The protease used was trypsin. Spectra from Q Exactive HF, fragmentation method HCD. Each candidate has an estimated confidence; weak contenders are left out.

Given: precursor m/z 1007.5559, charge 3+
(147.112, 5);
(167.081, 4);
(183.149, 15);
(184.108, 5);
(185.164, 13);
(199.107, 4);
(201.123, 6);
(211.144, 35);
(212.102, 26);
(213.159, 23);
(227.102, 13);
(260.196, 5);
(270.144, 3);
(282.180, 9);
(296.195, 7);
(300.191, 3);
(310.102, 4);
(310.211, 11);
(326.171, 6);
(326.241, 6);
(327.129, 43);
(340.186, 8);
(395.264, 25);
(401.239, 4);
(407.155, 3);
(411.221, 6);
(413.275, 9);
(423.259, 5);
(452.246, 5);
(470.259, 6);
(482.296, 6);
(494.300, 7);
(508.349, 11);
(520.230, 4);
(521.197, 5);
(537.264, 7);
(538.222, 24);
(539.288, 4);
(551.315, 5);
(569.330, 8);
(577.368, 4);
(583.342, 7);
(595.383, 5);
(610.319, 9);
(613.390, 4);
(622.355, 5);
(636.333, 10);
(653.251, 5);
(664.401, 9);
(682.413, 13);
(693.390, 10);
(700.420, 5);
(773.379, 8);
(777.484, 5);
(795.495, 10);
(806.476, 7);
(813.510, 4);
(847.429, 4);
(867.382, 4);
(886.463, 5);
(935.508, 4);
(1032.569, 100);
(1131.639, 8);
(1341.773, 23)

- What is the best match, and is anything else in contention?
  VLLSISSLLTDPNPNDPLVPEIAQAYLK
Assignment confidence: near certain, 99%
Also possible: -

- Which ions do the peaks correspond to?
  * 147.112 = y1
* 260.196 = y2
* 423.259 = y3
* 494.300 = y4
* 622.355 = y5
* 693.390 = y6
* 806.476 = y7
* 935.508 = y8
* 1032.569 = y9
* 1131.639 = y10
* 1341.773 = y12
* 213.159 = b2
* 326.241 = b3
* 413.275 = b4
* 613.390 = b6
* 700.420 = b7
* 813.510 = b8
* 395.264 = b4-H2O
* 508.349 = b5-H2O
* 595.383 = b6-H2O
* 682.413 = b7-H2O
* 795.495 = b8-H2O
* 185.164 = a2
* 183.149 = int. PL-CO
* 184.108 = int. PN-CO
* 199.107 = int. PE-CO
* 201.123 = int. LS
* 211.144 = int. PL
* 212.102 = int. PN
* 227.102 = int. PE
* 310.211 = int. PLV
* 326.171 = int. DPL
* 327.129 = int. DPN
* 340.186 = int. PEI
* 401.239 = int. LSIS
* 411.221 = int. PEIA
* 537.264 = int. PNDPL
* 538.222 = int. PNPND
* 610.319 = int. PEIAQA
* 636.333 = int. PNDPLV

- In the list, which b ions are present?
  b2, b3, b4, b6, b7 and b8.

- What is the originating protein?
  UBC core domain-containing protein (PCOR1329_LOCUS18806, A0ABN9R9G5, Prorocentrum cordatum), residues 104 to 131.